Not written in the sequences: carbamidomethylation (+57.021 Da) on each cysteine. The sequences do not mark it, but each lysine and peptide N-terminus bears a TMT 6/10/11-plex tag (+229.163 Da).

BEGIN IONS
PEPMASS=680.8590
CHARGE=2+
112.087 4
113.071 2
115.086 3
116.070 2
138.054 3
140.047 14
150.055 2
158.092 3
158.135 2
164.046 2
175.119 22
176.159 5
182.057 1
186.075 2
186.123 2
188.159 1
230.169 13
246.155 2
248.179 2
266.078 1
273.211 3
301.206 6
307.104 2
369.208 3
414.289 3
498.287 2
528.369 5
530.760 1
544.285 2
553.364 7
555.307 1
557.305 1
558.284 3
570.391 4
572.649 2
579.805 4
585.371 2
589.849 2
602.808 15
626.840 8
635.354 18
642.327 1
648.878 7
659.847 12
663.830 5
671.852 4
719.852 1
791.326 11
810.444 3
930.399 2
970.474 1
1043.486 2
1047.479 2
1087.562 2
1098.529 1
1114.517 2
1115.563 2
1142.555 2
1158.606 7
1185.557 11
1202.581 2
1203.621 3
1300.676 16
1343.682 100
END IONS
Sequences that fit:
1) AIRPCCQAR | very high, 98%
PTMs: only the fixed ones | Chemical formula: C52[13C]4H98N19[15N]O15S2 | Mass error: -2.4 ppm | Backbone bonds with an ion: 5 of 8 | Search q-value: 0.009 | Organism: Nematostella vectensis
Labelled peaks:
mz,ion
112.087,imm. R-17
158.092,y1-17
175.119,y1
230.169,whole tag
246.155,y2
273.211,a1
301.206,b1
414.289,b2
530.760,y8(2+)
553.364,b3-17
558.284,b7(2+)
570.391,b3
671.852,p-18(2+)
791.326,y6
810.444,b5-17
930.399,y7-17
970.474,b6-17
1043.486,y8-17
1087.562,a7
1098.529,b7-17
1115.563,b7

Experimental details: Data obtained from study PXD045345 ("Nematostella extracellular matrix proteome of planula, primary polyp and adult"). In terms of species, the sample is from Nematostella vectensis. The study defines the extracellular matrix proteome (matrisome) of the sea anemone Nematostella vectensis and how it changes across life stages. Decellularized mesoglea from planula larvae (3 dpf), primary polyps (10 dpf) and adults was analysed in biological triplicates by TMT9plex quantitative proteomics with high pH fractionation. Conditions of this sample: material: decellularized mesoglea (extracellular matrix). The peptides come from proteins digested with trypsin. For these measurements the instrument was Q Exactive.